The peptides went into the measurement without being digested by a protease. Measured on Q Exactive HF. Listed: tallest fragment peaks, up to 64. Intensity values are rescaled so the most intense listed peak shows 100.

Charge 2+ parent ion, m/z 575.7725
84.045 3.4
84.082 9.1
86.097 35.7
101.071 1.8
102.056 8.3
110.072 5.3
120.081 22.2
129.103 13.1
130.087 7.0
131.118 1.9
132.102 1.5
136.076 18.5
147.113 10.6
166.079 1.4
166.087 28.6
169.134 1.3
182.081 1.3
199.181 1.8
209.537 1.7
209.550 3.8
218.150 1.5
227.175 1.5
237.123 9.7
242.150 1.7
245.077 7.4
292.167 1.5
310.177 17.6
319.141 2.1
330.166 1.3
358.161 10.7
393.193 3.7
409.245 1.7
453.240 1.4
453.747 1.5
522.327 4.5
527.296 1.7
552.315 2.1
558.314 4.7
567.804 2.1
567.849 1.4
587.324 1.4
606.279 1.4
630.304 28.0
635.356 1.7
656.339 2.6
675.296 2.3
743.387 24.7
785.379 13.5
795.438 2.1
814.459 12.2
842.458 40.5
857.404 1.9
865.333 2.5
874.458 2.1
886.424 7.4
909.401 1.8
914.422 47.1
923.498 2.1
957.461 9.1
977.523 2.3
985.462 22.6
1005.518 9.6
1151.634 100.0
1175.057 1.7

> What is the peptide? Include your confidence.
LQREEEEAF [99%]

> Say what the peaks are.
  84.05 Imm-E-H2O
  86.10 Imm-L/I
  101.07 Imm-Q
  102.06 Imm-E
  120.08 Imm-F
  166.09 y1
  237.12 y2
  242.15 b2
  393.19 b6^2
  527.30 b4
  656.34 b5
  785.38 b6
  886.42 a7
  909.40 y7
  914.42 b7
  957.46 a8
  985.46 b8
Looks chimeric with: RVMQDIVYK, 2+, precursor 576.32. Ions: y1 147.11, y2 310.18, y3 409.25, y4 522.33, b5 630.30, b6 743.39, b7 842.46, b8 1005.52